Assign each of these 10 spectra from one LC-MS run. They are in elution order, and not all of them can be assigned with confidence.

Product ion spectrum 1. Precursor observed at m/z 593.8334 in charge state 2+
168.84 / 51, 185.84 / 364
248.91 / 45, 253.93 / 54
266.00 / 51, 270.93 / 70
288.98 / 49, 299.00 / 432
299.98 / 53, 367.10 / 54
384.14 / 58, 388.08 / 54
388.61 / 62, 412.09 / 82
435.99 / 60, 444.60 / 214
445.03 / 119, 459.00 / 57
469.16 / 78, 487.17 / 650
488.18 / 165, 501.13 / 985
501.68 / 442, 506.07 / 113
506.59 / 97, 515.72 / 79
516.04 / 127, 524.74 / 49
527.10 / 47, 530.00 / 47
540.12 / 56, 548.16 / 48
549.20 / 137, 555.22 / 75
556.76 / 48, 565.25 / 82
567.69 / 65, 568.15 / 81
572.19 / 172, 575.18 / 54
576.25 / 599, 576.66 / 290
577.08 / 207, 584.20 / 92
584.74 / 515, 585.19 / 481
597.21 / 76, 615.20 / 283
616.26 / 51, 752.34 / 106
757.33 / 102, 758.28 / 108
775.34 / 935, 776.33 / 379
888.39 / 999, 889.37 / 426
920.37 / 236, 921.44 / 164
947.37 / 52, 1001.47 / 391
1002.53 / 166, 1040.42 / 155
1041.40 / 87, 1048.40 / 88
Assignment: GQILC(cam)KPGSVK 0.99
Peak annotations:
168.84: b2-NH3+
185.84: b2+
299.00: b3+
384.14: a4+
388.08: y7++
412.09: b4+
444.60: y8++
469.16: y5-H2O+
487.17: y5+
488.18: y5+ isotope
501.13: y9++
555.22: b5-NH3+
565.25: y10++
572.19: b5+
584.74: precursor-H2O++
597.21: y6-H2O+
615.20: y6+
616.26: y6+ isotope
757.33: y7-H2O+
758.28: y7-NH3+
775.34: y7+
776.33: y7+ isotope
888.39: y8+
889.37: y8+ isotope
1001.47: y9+
1002.53: y9+ isotope
1040.42: b10+
1041.40: b10+ isotope

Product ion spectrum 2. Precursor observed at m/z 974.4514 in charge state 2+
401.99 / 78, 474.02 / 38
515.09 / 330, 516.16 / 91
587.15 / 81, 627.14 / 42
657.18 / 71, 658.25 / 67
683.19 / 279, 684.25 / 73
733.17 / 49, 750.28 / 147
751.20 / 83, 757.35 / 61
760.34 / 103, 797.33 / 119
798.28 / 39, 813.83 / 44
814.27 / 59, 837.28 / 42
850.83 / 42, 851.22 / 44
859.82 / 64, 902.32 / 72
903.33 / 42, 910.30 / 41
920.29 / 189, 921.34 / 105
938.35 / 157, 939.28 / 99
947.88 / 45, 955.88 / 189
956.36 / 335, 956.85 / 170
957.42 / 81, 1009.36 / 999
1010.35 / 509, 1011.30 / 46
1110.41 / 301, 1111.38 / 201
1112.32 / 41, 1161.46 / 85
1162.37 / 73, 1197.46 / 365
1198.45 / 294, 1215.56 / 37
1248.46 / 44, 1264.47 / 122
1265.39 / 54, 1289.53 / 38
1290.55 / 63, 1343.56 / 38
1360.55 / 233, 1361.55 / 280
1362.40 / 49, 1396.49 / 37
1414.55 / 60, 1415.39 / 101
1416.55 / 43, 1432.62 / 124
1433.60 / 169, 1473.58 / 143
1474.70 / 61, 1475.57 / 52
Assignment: MDQVLYSTPDNPAPENR via the M+1 peak 0.99
Peak annotations:
474.02: b4+
515.09: y4+
516.16: y4+ isotope
587.15: b5+
683.19: y6+
684.25: y6+ isotope
733.17: b6-NH3+
750.28: b6+
751.20: b6+ isotope
797.33: y7+
798.28: y7+ isotope
837.28: b7+
850.83: y15++
920.29: b8-H2O+
938.35: b8+
939.28: b8+ isotope
1009.36: y9+
1010.35: y9+ isotope
1110.41: y10+
1111.38: y10+ isotope
1197.46: y11+
1198.45: y11+ isotope
1264.47: b11+
1265.39: b11+ isotope
1360.55: y12+
1361.55: b12+
1362.40: b12+ isotope
1414.55: b13-H2O+
1432.62: b13+
1473.58: y13+
1474.70: y13+ isotope

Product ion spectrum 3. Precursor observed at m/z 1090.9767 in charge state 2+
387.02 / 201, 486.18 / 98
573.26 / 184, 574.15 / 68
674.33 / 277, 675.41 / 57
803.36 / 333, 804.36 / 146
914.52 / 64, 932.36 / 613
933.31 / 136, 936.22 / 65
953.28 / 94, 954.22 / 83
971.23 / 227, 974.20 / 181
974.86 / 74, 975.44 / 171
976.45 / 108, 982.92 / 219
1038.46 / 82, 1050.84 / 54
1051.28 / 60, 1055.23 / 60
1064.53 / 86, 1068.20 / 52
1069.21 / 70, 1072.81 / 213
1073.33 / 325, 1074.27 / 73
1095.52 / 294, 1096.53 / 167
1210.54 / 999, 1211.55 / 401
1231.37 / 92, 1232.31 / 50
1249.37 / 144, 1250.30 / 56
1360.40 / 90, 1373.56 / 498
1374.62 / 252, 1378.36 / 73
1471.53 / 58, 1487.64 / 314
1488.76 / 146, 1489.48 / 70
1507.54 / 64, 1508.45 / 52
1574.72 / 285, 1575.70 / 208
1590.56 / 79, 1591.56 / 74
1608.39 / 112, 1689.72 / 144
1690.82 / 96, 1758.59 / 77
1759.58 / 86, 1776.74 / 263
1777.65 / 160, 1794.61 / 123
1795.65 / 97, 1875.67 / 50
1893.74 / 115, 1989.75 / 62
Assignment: SETSSNSN(deam)YDYEETSVVLR 0.65 / SETSSN(deam)SNYDYEETSVVLR 0.25
These differ only in where the modification sits.
Peak annotations for the leading candidate:
387.02: b4-H2O+
486.18: y4+
573.26: y5+
574.15: y5+ isotope
674.33: y6+
675.41: y6+ isotope
803.36: y7+
804.36: y7+ isotope
914.52: y8-H2O+
932.36: y8+ or y16++
953.28: b9-H2O+
971.23: b9+
982.92: y17++
1038.46: y18-H2O++
1068.20: b10-H2O+
1069.21: b10-NH3+
1095.52: y9+
1096.53: y9+ isotope
1210.54: y10+
1211.55: y10+ isotope
1231.37: b11-H2O+
1249.37: b11+
1250.30: b11+ isotope
1360.40: b12-H2O+
1373.56: y11+
1374.62: y11+ isotope
1378.36: b12+
1471.53: y12-NH3+
1489.48: b13-H2O+
1507.54: b13+
1508.45: b13+ isotope
1590.56: b14-H2O+
1608.39: b14+
1689.72: y14+
1690.82: y14+ isotope
1758.59: y15-H2O+
1759.58: y15-H2O+ isotope
1776.74: y15+
1777.65: y15+ isotope
1794.61: b16+
1795.65: b16+ isotope
1875.67: b17-H2O+
1893.74: b17+
1989.75: b18-NH3+

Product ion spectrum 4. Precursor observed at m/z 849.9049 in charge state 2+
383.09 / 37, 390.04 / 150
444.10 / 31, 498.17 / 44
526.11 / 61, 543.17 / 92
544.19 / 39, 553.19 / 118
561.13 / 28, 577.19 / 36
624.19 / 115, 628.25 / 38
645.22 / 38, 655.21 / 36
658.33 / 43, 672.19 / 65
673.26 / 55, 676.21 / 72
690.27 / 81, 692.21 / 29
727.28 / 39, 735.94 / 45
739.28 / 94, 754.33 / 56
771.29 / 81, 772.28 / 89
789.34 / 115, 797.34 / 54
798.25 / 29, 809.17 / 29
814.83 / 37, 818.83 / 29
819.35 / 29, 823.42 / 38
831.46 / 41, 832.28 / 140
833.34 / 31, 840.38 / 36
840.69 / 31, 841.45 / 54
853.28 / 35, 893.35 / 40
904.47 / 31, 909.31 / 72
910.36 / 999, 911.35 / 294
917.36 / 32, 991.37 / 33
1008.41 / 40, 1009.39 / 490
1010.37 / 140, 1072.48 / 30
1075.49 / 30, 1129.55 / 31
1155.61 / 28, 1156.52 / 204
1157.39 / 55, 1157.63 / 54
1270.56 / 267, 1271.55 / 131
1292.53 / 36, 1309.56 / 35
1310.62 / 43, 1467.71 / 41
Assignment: IDSINFVGNN(deam)AYSAGR 0.90 / IDSINFVGN(deam)NAYSAGR 0.05
These differ only in where the modification sits.
Peak annotations for the leading candidate:
390.04: y4+
526.11: b5-NH3+
543.17: b5+
544.19: b5+ isotope
553.19: y5+
624.19: y6+
672.19: b6-H2O+
690.27: b6+
735.94: y14++
739.28: y7+
771.29: b7-H2O+
772.28: b7-NH3+
789.34: b7+
853.28: y8+
893.35: y9-NH3+
910.36: y9+
911.35: y9+ isotope
991.37: y10-H2O+
1009.39: y10+
1010.37: y10+ isotope
1075.49: b10+
1156.52: y11+
1157.39: y11+ isotope
1270.56: y12+
1271.55: y12+ isotope
1292.53: b12-NH3+
1309.56: b12+
1467.71: b14+

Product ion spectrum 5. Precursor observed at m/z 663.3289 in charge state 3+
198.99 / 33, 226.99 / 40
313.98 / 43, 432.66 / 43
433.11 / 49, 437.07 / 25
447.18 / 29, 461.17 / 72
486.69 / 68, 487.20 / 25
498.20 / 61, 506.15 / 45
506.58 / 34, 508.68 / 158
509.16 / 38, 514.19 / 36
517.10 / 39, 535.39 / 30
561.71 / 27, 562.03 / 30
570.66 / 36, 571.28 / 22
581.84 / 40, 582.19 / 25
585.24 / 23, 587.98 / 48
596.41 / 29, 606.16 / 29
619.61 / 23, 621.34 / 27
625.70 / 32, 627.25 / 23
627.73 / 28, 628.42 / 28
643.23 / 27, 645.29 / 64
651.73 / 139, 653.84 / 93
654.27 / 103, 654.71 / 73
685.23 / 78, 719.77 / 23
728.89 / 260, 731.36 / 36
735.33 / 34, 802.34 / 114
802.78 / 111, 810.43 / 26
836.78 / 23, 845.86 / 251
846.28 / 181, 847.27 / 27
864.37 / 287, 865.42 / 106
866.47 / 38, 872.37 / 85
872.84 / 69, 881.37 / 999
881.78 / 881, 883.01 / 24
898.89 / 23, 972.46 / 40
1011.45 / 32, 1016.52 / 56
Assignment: LIASFSN(deam)GTDHIDVEAAAR 0.90
Peak annotations:
728.89: y14++
731.36: y7+
802.34: y15++
845.86: y16++
872.37: b17++ or y17-H2O++
881.37: y17++

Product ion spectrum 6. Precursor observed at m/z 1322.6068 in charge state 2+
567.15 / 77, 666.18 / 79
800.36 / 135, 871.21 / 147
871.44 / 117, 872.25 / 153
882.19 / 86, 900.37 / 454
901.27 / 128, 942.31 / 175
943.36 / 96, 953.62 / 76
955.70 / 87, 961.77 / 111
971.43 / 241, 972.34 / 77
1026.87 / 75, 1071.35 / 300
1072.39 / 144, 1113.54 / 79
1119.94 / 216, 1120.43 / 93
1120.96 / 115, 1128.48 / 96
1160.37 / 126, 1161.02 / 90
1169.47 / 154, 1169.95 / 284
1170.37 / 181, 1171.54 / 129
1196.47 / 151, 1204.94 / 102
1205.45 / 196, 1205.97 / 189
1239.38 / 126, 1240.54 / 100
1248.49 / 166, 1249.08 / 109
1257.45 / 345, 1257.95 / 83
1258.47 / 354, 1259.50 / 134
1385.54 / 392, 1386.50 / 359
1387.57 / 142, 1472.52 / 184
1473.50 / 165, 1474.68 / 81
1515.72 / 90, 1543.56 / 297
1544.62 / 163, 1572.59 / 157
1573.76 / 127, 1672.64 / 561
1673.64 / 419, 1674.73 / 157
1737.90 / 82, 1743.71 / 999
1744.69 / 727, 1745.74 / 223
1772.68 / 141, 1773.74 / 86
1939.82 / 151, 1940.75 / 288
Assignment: RGAEGEEAAAEGEGASAEAPVLADVASE via the M+1 peak 0.99
Peak annotations:
800.36: b8+
871.21: b9+
872.25: b19++
900.37: y9+
901.27: y9+ isotope
942.31: b10+
943.36: b10+ isotope
971.43: y10+
972.34: y10+ isotope
1026.87: b22++
1071.35: b11+
1072.39: b11+ isotope
1119.94: b24++
1128.48: b12+
1169.47: b25++
1171.54: y12+
1204.94: b26++
1239.38: b13-H2O+
1248.49: b27++
1257.45: b13+
1258.47: y13+
1259.50: y13+ isotope
1385.54: b15+
1472.52: b16+
1473.50: b16+ isotope
1515.72: y16+
1543.56: b17+
1544.62: b17+ isotope
1572.59: y17+
1573.76: y17+ isotope
1672.64: b18+
1673.64: b18+ isotope
1743.71: b19+
1744.69: b19+ isotope
1772.68: y19+
1773.74: y19+ isotope
1939.82: b21+

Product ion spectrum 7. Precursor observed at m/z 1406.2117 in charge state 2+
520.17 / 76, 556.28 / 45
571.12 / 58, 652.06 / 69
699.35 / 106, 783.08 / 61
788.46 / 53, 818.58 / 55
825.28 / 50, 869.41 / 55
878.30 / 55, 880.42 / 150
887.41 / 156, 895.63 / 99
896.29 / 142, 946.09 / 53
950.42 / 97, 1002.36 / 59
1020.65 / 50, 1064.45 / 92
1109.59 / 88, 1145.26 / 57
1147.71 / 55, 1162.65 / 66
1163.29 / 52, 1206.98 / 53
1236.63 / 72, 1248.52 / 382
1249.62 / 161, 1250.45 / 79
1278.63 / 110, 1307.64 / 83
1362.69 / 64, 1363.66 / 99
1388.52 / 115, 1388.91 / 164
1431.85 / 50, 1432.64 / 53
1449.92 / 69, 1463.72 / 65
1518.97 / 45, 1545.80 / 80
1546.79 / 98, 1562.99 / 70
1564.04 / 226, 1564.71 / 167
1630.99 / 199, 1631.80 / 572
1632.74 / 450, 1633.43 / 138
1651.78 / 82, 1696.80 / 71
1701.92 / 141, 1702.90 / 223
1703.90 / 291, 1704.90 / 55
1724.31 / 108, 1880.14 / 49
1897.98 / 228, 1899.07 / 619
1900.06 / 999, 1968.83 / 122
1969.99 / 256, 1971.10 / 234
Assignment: GNLDSGANIAPVAPATLPSAN(deam)AATTTADTK 0.80 / GNLDSGANIAPVAPATLPSANAATTTADTK via the M+1 peak 0.05
Either deamidation, or the instrument picked a heavier isotope.
Peak annotations for the leading candidate:
825.28: b9-NH3+
896.29: b10-NH3+
950.42: y20++
1109.59: b12+
1162.65: b13-H2O+
1163.29: y25++
1249.62: y13+
1250.45: y13+ isotope
1362.69: y14+
1431.85: b16-H2O+
1432.64: b16-NH3+
1449.92: b16+
1463.72: y15+
1545.80: b17-NH3+
1562.99: b17+
1631.80: y17+
1632.74: y17+ isotope
1702.90: y18+
1703.90: y18+ isotope
1899.07: y20+
1969.99: y21+
1971.10: y21+ isotope

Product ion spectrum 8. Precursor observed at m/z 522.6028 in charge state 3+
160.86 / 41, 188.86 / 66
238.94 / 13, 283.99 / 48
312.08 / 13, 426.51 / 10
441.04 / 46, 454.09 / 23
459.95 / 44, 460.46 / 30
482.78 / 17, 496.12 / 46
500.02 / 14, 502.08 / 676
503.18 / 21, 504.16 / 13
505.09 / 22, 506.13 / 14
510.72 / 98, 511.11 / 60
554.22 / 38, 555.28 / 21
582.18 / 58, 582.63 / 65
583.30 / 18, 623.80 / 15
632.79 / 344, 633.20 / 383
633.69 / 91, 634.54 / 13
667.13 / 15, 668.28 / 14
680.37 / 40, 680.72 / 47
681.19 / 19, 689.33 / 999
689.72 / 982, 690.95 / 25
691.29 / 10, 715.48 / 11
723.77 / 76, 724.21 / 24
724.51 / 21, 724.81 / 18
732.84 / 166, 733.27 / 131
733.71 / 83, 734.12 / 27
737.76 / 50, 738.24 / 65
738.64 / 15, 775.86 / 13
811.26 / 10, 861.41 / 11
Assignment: TSLTDYFALIEHR 0.99
Peak annotations:
160.86: a2+
188.86: b2+
283.99: b3-H2O+
441.04: y3+
582.18: y9++
633.20: y10++
689.33: y11++
732.84: y12++
738.24: y6+

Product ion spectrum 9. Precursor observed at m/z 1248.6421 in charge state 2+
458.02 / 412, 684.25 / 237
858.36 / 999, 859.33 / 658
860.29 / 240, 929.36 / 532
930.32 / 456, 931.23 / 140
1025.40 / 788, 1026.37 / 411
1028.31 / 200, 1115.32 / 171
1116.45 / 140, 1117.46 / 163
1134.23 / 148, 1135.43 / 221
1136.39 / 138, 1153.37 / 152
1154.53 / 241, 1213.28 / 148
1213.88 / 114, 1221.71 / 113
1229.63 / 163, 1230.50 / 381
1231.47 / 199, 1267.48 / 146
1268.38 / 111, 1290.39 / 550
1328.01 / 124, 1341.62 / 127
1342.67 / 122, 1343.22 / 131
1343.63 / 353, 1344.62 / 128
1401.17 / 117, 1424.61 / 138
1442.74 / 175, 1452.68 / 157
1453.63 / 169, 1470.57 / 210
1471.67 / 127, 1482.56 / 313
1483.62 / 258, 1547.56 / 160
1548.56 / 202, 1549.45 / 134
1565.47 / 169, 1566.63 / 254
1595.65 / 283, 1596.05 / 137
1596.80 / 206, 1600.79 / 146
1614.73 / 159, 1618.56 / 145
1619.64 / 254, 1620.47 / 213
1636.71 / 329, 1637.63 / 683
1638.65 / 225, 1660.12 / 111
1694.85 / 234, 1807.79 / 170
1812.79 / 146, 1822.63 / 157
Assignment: GGSGMLGGAIVLNTLEPEDLIPEGR via the M+1 peak 0.40 / GGSGMLGGAIVLNTLEPEDIIPEGR via the M+1 peak 0.40
I/L variants: identical fragment masses.
Peak annotations for the leading candidate:
458.02: y4+
684.25: y6+
1025.40: y9+
1026.37: y9+ isotope
1154.53: y10+
1267.48: y11+
1268.38: y11+ isotope
1341.62: b15+
1342.67: b15+ isotope
1452.68: b16-H2O+
1453.63: b16-NH3+
1470.57: b16+
1471.67: b16+ isotope
1482.56: y13+
1483.62: y13+ isotope
1595.65: y14+
1694.85: y15+
1807.79: y16+

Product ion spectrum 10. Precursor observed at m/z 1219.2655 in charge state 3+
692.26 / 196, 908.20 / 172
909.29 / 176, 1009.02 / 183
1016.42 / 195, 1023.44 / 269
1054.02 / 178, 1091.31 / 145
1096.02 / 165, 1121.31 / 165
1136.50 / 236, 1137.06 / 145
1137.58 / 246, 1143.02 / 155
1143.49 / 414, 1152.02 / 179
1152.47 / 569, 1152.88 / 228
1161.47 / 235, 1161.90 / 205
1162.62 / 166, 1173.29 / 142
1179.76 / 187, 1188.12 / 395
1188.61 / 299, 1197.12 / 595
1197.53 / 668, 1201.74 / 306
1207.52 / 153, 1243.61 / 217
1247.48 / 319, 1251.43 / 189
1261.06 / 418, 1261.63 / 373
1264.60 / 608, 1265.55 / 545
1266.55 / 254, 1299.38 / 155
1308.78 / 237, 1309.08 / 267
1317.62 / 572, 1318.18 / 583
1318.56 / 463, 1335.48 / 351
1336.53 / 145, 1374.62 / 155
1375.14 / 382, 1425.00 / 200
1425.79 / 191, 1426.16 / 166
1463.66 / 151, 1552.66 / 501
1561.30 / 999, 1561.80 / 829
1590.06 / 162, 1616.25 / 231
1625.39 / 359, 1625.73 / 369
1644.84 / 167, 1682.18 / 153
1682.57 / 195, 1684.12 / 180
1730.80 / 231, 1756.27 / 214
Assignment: RNDPNLSDTNDIYLVATFGTLAGALDTN(deam)GVGAGGFK 0.80
Peak annotations:
692.26: y8+
908.20: y10+
1016.42: b18-H2O++
1023.44: y11+
1054.02: b19++
1136.50: y12+
1152.02: b21-H2O++
1161.47: b21++
1207.52: y13+
1261.06: b24++
1264.60: y14+
1265.55: y14+ isotope
1335.48: y15+
1336.53: y15+ isotope
1375.14: b26++
1682.18: b34++
1730.80: b15+

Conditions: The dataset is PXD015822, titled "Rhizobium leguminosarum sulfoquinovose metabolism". Taxon: Rhizobium cf. leguminosarum. The study examines how Rhizobium leguminosarum metabolises sulfoquinovose by comparing whole-cell proteomes of cultures grown with and without sulfoquinovose. Five biological replicates per growth condition were analysed by label-free quantification. Conditions of this sample: material: whole cell lysate; treatment: sulfoquinovose. Digestion: trypsin. Instrument = LTQ Orbitrap Elite; fragmentation = CID. Low-resolution MS/MS; allow 0.5 m/z on fragment masses.